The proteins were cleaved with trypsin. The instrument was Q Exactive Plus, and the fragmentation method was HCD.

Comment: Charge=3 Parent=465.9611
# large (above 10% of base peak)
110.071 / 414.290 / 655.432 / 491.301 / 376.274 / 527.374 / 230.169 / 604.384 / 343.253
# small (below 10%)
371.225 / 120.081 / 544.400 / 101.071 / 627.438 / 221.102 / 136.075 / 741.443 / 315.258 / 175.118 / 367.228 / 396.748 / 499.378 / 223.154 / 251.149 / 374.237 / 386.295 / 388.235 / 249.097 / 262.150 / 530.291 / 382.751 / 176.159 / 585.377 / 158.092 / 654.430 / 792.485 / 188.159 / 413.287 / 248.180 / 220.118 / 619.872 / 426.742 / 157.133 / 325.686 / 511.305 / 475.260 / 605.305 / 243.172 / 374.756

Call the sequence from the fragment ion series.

The 3+ precursor at m/z 465.9611 corresponds to a neutral mass of 1394.861 Da.

y ions, from the C-terminus, starting at water plus a proton (19.018):
y1 376.274: +357.256 = K(+229.16)
y2 491.301: +115.027 = D
y3 604.384: +113.083 = L/I
y4 741.443: +137.059 = H
Spacing between the final y ion and MH+: 654.43 = a gap, not read here

b series (read from the N-terminus; start 1.007, a proton):
b1 343.253: +342.246 = L/I with the terminal +229.16
b2 414.290: +71.037 = A
b3 527.374: +113.084 = L/I
b4 655.432: +128.058 = Q
b5 792.485: +137.053 = H
Subtract the last b ion from the whole peptide (MH+, less water): 585.37 = a gap, not read here

The sequence assigned to this spectrum is [TMT6plex]-IAIQHLDK[TMT6plex], and its computed mass is 1394.865 Da. The ladders do not distinguish L from I.

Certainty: 0.99
Fragment assignments:
y1	376.274
y2	491.301
y3	604.384
y4	741.443
y4(2+)	371.225
b1	343.253
b2	414.290
b3	527.374
b4	655.432
b5	792.485
b5(2+)	396.748
y5-NH3(2+)	426.742
b5-NH3(2+)	388.235
a1	315.258
a2	386.295
a3	499.378
a4	627.438
HL-CO internal	223.154
HL internal	251.149
Imm-Q	101.071
Imm-H	110.071
cleaved tag	230.169